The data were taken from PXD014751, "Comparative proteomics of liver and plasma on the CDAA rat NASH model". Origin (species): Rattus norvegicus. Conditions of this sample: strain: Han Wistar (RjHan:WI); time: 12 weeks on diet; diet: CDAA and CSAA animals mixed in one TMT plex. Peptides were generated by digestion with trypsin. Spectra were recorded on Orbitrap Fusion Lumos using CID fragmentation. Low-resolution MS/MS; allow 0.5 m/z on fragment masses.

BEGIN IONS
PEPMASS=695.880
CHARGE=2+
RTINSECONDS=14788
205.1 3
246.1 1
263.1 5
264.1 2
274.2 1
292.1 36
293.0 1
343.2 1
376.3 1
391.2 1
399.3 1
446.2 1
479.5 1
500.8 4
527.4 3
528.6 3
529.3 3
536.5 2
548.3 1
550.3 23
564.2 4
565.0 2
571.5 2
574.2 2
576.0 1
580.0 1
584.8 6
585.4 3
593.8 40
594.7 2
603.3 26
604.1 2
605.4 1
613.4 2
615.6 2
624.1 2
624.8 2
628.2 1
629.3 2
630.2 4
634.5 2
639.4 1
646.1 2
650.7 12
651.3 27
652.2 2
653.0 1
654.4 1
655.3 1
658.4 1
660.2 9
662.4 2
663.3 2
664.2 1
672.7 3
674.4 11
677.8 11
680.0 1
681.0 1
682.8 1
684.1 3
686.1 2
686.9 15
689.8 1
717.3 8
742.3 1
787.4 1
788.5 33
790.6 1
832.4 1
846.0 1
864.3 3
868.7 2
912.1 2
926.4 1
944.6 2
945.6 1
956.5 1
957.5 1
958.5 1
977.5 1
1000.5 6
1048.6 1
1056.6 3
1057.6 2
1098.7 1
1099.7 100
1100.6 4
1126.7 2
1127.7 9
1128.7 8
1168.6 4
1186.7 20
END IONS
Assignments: {"205.1": "y1", "292.1": "y2", "527.4": "b3", "603.3": "y5", "604.1": "y5 iso1", "674.4": "b4", "686.9": "prec-H2O++", "717.3": "y6", "788.5": "b5", "864.3": "y7", "1000.5": "b7", "1099.7": "b8", "1100.6": "b8 iso1", "1168.6": "b9-H2O", "1186.7": "b9"}
Best hit: [TMT6plex]-LALFNPDVSW (confident, 99%)
Modifications: a TMT 6/10/11-plex tag on the N-terminus | Elemental formula: C64[13C]4H100N13[15N]O17 | Calculated mass: 1389.7495 Da | Explained intensity: 51% | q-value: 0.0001 | Specificity: one end was not made by the enzyme | Stretches of unproven order: L1-L3, P6-D7